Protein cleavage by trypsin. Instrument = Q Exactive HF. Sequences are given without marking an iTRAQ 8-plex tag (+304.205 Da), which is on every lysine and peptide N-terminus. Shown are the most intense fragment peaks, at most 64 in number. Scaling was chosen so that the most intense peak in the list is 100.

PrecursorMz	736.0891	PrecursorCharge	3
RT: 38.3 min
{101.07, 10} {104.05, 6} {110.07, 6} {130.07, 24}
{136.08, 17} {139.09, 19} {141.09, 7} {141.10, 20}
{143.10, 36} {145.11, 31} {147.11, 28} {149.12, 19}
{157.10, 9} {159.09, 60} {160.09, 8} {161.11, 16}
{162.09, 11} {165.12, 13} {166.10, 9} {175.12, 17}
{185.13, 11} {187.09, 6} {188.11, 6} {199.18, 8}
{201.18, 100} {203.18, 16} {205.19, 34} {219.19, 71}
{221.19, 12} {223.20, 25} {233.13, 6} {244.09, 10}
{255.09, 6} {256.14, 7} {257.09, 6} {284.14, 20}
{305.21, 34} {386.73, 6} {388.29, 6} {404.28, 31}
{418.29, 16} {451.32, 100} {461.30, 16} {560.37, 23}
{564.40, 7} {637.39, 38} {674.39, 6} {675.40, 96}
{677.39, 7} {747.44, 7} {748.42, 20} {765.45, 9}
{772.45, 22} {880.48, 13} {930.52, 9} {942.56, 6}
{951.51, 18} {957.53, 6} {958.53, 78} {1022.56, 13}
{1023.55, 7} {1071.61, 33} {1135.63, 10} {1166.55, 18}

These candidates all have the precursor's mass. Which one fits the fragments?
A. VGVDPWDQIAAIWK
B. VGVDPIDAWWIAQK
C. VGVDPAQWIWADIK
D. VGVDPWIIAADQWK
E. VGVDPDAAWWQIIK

The answer is D.

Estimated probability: 99%
Fragment ions: 451.32: y1, 637.39: y2, 765.45: y3, 880.48: y4, 951.51: y5, 1022.56: y6, 1135.63: y7, 404.28: b1, 461.30: b2, 560.37: b3, 675.40: b4, 772.45: b5, 958.53: b6, 1071.61: b7, 747.44: y3-H2O, 748.42: y3-NH3, 157.10: int(GV), 185.13: int(IA), 244.09: int(DQ), 256.14: int(PW-CO), 284.14: int(PW), 101.07: immonium Q, 159.09: immonium W, 305.21: whole tag